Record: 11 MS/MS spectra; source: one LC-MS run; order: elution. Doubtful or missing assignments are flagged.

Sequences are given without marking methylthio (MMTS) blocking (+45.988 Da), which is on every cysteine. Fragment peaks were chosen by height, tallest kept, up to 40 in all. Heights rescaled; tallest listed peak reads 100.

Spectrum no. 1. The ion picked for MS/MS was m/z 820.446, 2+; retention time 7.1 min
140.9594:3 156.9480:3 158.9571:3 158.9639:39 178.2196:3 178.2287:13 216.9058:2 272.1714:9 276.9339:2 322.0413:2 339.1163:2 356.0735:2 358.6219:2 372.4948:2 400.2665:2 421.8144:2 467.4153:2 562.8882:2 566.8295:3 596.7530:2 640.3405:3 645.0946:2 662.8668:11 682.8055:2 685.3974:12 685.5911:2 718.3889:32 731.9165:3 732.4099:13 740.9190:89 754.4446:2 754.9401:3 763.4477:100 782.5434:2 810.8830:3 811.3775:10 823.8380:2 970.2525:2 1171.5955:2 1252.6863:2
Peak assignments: no ion series assigned
Peptide: not identified
Observed mass: 1638.877 Da

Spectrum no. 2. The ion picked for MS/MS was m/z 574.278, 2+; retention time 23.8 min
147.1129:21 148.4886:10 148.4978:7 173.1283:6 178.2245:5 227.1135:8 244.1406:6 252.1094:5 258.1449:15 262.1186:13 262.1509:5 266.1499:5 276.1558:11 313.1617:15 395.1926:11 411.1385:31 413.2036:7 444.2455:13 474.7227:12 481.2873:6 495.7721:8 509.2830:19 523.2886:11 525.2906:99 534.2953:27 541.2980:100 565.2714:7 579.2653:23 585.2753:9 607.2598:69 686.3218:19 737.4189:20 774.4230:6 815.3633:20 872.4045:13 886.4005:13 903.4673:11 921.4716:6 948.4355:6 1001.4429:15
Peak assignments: no ion series assigned
Peptide: not identified
Observed mass: 1146.541 Da

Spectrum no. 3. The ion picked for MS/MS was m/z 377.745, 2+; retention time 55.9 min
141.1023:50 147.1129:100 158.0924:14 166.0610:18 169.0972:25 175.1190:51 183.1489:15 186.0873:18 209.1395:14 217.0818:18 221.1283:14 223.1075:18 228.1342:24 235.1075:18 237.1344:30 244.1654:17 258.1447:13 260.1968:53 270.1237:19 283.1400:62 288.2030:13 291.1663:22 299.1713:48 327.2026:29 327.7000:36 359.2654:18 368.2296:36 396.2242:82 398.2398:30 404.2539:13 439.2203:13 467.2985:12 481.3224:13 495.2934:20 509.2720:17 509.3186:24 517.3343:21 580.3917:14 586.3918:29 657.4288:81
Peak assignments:
mz,ion
147.1129,y1
260.1968,y2
359.2654,y3
586.3918,y5
657.4288,y6
169.0972,b2
283.1400,b3
396.2242,b4
495.2934,b5
141.1023,a2
368.2296,a4
467.2985,a5
158.0924,int(AN-CO)
186.0873,int(AN)
228.1342,int(NL)
299.1713,int(ANL)
327.2026,int(NLV)
398.2398,int(ANLV)
Peptide: PANLVLK
Certainty: probable, 85%
Other contenders: another sequence or form, unlikely, 15%
Modified residues: none; Observed mass: 753.475 Da; Order not shown by the fragments: none

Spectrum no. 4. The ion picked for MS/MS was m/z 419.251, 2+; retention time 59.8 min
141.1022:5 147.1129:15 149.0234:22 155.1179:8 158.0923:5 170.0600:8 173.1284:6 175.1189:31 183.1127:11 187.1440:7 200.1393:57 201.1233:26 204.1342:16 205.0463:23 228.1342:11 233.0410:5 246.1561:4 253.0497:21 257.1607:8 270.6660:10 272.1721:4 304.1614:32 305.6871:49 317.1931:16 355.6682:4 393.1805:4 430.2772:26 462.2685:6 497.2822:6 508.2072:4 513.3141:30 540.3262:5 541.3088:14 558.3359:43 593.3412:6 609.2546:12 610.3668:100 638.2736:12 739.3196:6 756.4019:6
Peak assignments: no ion series assigned
Peptide: no reliable match
Observed mass: 836.487 Da

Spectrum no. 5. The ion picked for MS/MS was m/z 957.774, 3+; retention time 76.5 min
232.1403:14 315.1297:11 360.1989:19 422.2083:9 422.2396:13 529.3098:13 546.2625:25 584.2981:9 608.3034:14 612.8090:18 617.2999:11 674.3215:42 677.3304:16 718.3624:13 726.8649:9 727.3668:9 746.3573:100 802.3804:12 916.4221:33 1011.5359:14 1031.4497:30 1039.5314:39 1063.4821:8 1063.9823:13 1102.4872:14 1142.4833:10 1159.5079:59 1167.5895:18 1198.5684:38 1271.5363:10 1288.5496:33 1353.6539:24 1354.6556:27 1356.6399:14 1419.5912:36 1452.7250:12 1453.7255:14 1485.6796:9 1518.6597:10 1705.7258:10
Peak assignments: no ion series assigned
Peptide: not identified
Observed mass: 2870.300 Da

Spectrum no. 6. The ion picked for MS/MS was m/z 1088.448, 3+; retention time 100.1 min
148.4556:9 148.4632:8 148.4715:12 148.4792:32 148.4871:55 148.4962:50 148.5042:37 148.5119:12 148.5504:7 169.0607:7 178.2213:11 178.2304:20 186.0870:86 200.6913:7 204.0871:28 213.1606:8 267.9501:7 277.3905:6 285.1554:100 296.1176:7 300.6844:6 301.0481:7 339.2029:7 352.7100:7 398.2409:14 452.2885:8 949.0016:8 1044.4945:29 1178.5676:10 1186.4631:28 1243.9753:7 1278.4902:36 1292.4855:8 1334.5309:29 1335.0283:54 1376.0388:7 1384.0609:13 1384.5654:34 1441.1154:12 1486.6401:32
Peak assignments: no ion series assigned
Peptide: not identified
Observed mass: 3262.322 Da

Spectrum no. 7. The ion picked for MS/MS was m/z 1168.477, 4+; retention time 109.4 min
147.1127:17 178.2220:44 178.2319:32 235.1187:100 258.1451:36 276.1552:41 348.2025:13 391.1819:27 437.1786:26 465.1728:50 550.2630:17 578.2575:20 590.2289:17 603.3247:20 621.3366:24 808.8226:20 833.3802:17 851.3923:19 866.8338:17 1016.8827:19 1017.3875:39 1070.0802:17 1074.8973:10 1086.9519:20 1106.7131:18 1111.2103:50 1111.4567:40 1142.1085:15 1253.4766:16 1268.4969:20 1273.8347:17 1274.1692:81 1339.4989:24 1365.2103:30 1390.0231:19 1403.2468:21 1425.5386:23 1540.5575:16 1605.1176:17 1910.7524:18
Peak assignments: no ion series assigned
Peptide: unidentified
Observed mass: 4669.879 Da

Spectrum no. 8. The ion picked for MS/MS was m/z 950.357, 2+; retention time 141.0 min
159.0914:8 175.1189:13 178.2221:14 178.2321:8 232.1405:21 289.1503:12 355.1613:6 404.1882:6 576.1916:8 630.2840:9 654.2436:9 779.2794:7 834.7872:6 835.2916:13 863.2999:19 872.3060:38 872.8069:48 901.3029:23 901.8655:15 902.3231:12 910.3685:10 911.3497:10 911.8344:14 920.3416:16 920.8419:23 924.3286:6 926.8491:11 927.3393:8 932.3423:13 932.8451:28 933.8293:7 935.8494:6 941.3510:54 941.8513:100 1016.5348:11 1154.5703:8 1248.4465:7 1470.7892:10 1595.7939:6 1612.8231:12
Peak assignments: no ion series assigned
Peptide: unknown
Observed mass: 1898.699 Da

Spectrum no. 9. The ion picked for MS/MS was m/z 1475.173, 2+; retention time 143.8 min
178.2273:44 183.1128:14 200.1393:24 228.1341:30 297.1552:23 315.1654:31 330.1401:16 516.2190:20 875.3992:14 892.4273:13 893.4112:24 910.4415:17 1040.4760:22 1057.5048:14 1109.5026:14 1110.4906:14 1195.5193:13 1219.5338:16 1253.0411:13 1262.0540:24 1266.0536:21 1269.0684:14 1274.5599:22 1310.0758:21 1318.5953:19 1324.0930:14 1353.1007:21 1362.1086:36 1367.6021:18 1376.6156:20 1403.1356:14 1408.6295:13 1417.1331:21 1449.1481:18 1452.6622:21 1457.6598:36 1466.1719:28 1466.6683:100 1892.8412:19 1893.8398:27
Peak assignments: no ion series assigned
Peptide: unknown
Observed mass: 2948.331 Da

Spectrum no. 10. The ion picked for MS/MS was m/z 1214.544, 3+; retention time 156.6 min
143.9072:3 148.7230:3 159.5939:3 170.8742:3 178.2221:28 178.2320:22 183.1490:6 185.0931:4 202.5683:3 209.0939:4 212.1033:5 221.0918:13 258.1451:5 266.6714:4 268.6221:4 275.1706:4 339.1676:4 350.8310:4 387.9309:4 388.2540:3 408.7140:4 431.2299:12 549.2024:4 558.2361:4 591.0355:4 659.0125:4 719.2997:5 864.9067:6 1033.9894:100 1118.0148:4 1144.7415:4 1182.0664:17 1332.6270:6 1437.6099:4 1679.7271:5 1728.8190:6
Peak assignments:
mz,ion
275.1706,y2
388.2540,y3
1332.6270,y11
1728.8190,y15
864.9067,y15++
1033.9894,y19++
258.1451,y2-NH3
185.0931,int(SP)
339.1676,int(PPGS)
Peptide: VENMDISDEEDGGALPPGSPEGLEEDEAELELQK
Certainty: possible, 60%
Other contenders: another sequence or form, possible, 40%
Observed mass: 3640.610 Da

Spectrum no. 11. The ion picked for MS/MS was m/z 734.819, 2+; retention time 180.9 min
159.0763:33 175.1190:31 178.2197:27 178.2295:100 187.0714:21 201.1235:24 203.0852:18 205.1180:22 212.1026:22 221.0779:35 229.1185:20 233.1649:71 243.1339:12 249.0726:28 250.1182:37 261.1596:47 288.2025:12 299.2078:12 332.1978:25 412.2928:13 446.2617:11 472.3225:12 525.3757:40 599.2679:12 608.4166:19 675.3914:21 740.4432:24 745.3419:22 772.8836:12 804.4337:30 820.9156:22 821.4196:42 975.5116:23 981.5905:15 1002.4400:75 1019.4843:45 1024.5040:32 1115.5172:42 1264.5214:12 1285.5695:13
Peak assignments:
mz,ion
205.1180,y2
745.3419,b7
1002.4400,b9
1115.5172,b10
1264.5214,b11
599.2679,b6-H2O
Peptide: LGPCSIQQELCVS
Certainty: likely, 80%
Other contenders: another sequence or form, unlikely, 20%
Observed mass: 1467.623 Da

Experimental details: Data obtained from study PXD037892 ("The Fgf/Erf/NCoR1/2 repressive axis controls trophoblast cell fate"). The sample under study is from Mus musculus. Experimental condition: strain: TSGFP trophoblast stem cell line; material: trophoblast stem cells; genotype: Tbl1x-3xFlag overexpression; treatment: PD0325901; dose: 3 µM; extract: anti-FLAG co-immunoprecipitation of nuclear extract, on-bead digest; method: Orbitrap Fusion Lumos. The protease here was trypsin. Which fragmentation method? HCD.